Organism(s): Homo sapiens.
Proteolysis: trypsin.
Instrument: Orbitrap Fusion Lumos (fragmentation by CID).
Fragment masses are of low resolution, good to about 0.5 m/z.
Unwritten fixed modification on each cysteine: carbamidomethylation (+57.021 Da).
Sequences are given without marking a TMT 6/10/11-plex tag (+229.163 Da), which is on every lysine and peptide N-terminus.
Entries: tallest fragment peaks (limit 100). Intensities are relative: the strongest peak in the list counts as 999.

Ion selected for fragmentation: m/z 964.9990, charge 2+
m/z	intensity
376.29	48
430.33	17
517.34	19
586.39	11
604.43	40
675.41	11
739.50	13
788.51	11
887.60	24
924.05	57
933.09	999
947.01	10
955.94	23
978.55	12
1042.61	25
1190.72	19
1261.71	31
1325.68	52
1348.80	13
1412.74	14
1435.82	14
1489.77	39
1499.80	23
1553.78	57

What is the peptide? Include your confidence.
SISSPSVSSETM[+15.9949]DK (high)

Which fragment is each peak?
376.29 y1; 430.33 b2; 586.39 b4-H2O; 604.43 b4; 739.50 y4; 788.51 b6; 887.60 b7; 955.94 parent-H2O++; 1042.61 y7; 1190.72 b10; 1325.68 y10; 1499.80 y12; 1553.78 b13